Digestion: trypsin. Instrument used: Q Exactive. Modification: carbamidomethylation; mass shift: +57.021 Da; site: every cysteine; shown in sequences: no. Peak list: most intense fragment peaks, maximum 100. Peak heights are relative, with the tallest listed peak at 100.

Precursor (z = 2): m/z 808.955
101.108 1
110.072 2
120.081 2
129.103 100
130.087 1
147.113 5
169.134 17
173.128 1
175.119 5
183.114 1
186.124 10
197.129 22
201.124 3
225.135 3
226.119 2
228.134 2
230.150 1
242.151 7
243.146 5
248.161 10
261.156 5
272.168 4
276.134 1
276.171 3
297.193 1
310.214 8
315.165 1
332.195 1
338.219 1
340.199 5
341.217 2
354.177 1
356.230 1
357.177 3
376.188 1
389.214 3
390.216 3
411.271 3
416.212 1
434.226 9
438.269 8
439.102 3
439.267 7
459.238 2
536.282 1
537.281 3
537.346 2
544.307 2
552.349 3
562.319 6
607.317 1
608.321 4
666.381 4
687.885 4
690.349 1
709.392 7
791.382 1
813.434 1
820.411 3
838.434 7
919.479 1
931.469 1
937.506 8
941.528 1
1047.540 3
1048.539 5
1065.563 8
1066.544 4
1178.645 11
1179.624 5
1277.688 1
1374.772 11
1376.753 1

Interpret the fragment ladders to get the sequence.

The neutral mass of the precursor (m/z 808.955, 2+) is 1615.895 Da.

y series (read from the C-terminus; start 19.018, water plus a proton):
y1 147.113: +128.095 = K
y2 248.161: +101.048 = T
y ion 434.226: +186.065 = a gap that may be W, or A + D, or E + G (this step gives no order)
y ion 562.319: +128.093 = K
y ion 709.392: +147.073 = F
y ion 838.434: +129.042 = E
y ion 937.506: +99.072 = V
y ion 1065.563: +128.057 = Q
y ion 1178.645: +113.082 = L/I
y ion 1374.772: +196.127 = a gap that may be P + V (this step gives no order)
Last y ion to whole peptide (MH+): 242.13 = a gap that may be E + L/I, or K + N (this step gives no order)

b series (read from the N-terminus; start 1.007, a proton):
b ion 243.146: +242.139 = a gap that may be E + L/I, or K + N (this step gives no order)
b ion 340.199: +97.053 = P
b ion 439.267: +99.068 = V
b ion 552.349: +113.082 = L/I

Sequence with mass gaps: [242.139]PVLQVEFK[186.065]TK. Any L could be I.

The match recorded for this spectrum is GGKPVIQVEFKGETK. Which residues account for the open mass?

242.139: GGK, 242.138 by calculation
186.065: GE, 186.064 by calculation
The peptide's calculated mass is 1615.893 Da.

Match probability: 0.99
Peak annotations: 147.11 = y1, 248.16 = y2, 434.23 = y4, 562.32 = y5, 709.39 = y6, 838.43 = y7, 937.51 = y8, 1065.56 = y9, 1178.65 = y10, 1374.77 = y12, 687.89 = y12^2+, 243.15 = b3, 340.20 = b4, 439.27 = b5, 552.35 = b6, 129.10 = y1-18, 130.09 = y1-17, 230.15 = y2-18, 416.21 = y4-18, 544.31 = y5-18, 1047.54 = y9-18, 1048.54 = y9-17, 225.14 = b3-18, 226.12 = b3-17, 332.20 = b7-17^2+, 411.27 = a5, 310.21 = int(PVI), 315.17 = int(KGE), 341.22 = int(VIQ), 357.18 = int(QVE), 376.19 = int(VEF), 438.27 = int(PVIQ), 666.38 = int(PVIQVE), 101.11 = immonium K, 120.08 = immonium F